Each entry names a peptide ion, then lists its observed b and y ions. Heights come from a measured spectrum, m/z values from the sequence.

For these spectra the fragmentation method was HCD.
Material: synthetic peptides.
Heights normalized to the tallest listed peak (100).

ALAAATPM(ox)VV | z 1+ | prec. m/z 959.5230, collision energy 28
842.444|3 [b9] 775.402|1 [y8] 743.376|2 [b8] 704.365|1 [y7] 633.328|1 [y6]
596.340|1 [b7] 562.291|12 [y5] 499.287|8 [b6] 461.243|100 [y4] 398.240|5 [b5]
364.190|3 [y3] 327.203|4 [b4] 256.166|3 [b3] 217.155|1 [y2] 185.128|1 [b2]

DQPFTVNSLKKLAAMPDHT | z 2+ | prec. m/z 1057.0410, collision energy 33
1425.752|10 [y13] 1258.679|6 [b11] 1224.677|5 [y11] 1111.593|13 [y10] 999.527|7 [y18^2]
997.512|7 [b18^2] 983.498|18 [y9] 935.498|43 [y17^2] 855.403|10 [y8] 813.438|7 [y15^2]
762.914|4 [y14^2] 742.319|16 [y7] 713.380|4 [y13^2] 671.282|15 [y6] 600.245|20 [y5]
589.262|6 [b5] 488.214|8 [b4] 469.204|100 [y4] 372.151|8 [y3] 341.146|17 [b3]
257.124|55 [y2] 244.093|61 [b2]

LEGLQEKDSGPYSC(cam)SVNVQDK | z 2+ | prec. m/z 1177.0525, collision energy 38
1555.669|2 [y14] 1440.642|8 [y13] 1353.610|6 [y12] 1296.589|12 [y11] 1057.516|11 [b10]
1036.473|14 [y9] 1000.495|8 [b9] 982.457|2 [b18^2] 949.441|14 [y8] 913.463|17 [b8]
842.386|5 [y15^2] 798.436|2 [b7] 789.410|18 [y7] 702.836|2 [b13^2] 702.378|11 [y6]
670.341|7 [b6] 603.310|61 [y5] 541.298|7 [b5] 489.267|37 [y4] 413.239|17 [b4]
390.198|44 [y3] 300.155|100 [b3] 262.140|43 [y2] 243.134|56 [b2] 147.113|18 [y1]

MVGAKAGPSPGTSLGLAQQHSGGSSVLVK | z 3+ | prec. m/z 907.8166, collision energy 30
1297.686|34 [y13] 1246.167|21 [y27^2] 1238.634|42 [b27^2] 1226.649|29 [y12] 1182.092|44 [b26^2]
1118.090|69 [y24^2] 1098.590|24 [y11] 1082.572|100 [y23^2] 1054.061|64 [y22^2] 1045.526|20 [b23^2]
988.505|26 [b21^2] 970.532|64 [y10] 962.018|95 [y20^2] 896.466|21 [b10] 876.459|32 [b19^2]
834.457|19 [y17^2] 833.473|47 [y9] 799.413|39 [b9] 748.401|19 [b17^2] 746.441|33 [y8]
734.399|34 [y15^2] 649.347|14 [y13^2] 615.328|42 [b7] 558.307|87 [b6] 487.270|28 [b5]
485.769|23 [y10^2] 359.265|39 [y3] 359.175|61 [b4] 288.138|57 [b3] 246.181|55 [y2]
231.116|28 [b2] 147.113|62 [y1]

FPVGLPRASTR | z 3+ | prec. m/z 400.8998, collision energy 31
857.495|1 [y8] 800.474|1 [y7] 687.390|1 [y6] 527.312|56 [y10^2] 478.785|100 [y9^2]
434.236|3 [y4] 429.251|81 [y8^2] 400.741|3 [y7^2] 363.199|1 [y3] 344.198|6 [y6^2]
344.197|6 [b3] 276.167|1 [y2] 245.128|3 [b2] 175.119|8 [y1]

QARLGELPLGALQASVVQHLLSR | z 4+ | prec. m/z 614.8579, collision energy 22
1106.632|4 [b11] 1038.605|1 [y9] 1035.595|1 [b10] 978.573|3 [b9] 852.505|1 [y7]
852.494|1 [b17^2] 844.994|39 [y16^2] 796.468|19 [y15^2] 768.436|50 [b7] 753.437|3 [y6]
753.425|3 [b15^2] 739.926|61 [y14^2] 732.427|1 [b21^3] 711.415|11 [y13^2] 709.909|4 [b14^2]
675.896|18 [y12^2] 674.391|4 [b13^2] 655.352|13 [b6] 625.378|1 [y5] 619.354|26 [y11^2]
610.362|35 [b12^2] 601.360|4 [y17^3] 563.665|100 [y16^3] 555.325|19 [y10^2] 553.819|19 [b11^2]
519.806|7 [y9^2] 518.301|11 [b10^2] 493.619|2 [y14^3] 489.790|13 [b9^2] 476.290|4 [y8^2]
474.612|1 [y13^3] 450.933|5 [y12^3] 433.248|29 [b8^2] 426.756|2 [y7^2] 413.239|2 [y11^3]
384.722|21 [b7^2] 328.180|3 [b6^2] 262.151|1 [y2] 175.119|1 [y1]

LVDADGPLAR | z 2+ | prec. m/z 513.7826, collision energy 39
913.474|7 [y9] 814.405|60 [y8] 699.378|24 [y7] 628.341|13 [y6] 513.314|100 [y5]
456.293|7 [y4] 399.224|1 [b4] 359.240|1 [y3] 328.187|7 [b3] 257.161|1 [y5^2]
246.156|3 [y2] 213.160|13 [b2] 175.119|14 [y1]

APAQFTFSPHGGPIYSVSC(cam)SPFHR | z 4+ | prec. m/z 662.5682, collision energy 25
1239.557|2 [y10] 1141.542|6 [b11] 1140.536|7 [y20^2] 1076.494|8 [y9] 1067.002|5 [y19^2]
1046.483|2 [b20^2] 1016.478|3 [y18^2] 989.462|9 [y8] 942.944|3 [y17^2] 922.952|7 [b18^2]
899.428|8 [y16^2] 890.394|80 [y7] 879.436|9 [b17^2] 859.409|4 [y23^3] 850.902|7 [y15^2]
850.409|4 [b8] 829.902|41 [b16^2] 827.059|30 [y22^3] 825.051|4 [b23^3] 803.380|58 [y21^3]
803.362|58 [y6] 786.386|37 [b15^2] 782.372|19 [y14^2] 763.377|6 [b7] 760.693|38 [y20^3]
753.862|5 [y13^2] 725.351|6 [y12^2] 711.671|19 [y19^3] 704.854|73 [b14^2] 677.988|8 [y18^3]
648.312|10 [b13^2] 643.331|68 [y5] 628.965|10 [y17^3] 620.282|10 [y10^2] 616.309|21 [b6]
599.955|13 [y16^3] 599.786|15 [b12^2] 571.275|10 [b11^2] 567.604|4 [y15^3] 556.299|100 [y4]
542.764|18 [b10^2] 538.751|19 [y9^2] 515.261|13 [b5] 495.235|23 [y8^2] 459.246|8 [y3]
445.701|91 [y7^2] 402.185|23 [y6^2] 368.193|35 [b4] 322.169|28 [y5^2] 312.178|13 [y2]
278.653|37 [y4^2] 240.134|30 [b3] 230.127|1 [y3^2] 175.119|32 [y1] 169.097|63 [b2]
156.593|3 [y2^2]

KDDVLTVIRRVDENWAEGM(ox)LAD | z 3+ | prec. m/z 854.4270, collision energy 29
1217.089|10 [y21^2] 1179.099|26 [b20^2] 1159.576|11 [y20^2] 1122.557|100 [b19^2] 1052.528|7 [y18^2]
1049.040|49 [b18^2] 1020.529|33 [b17^2] 956.008|19 [b16^2] 920.489|12 [b15^2] 705.907|20 [b12^2]
359.156|9 [b3] 318.166|8 [y3] 244.129|5 [b2] 205.082|29 [y2] 134.045|14 [y1]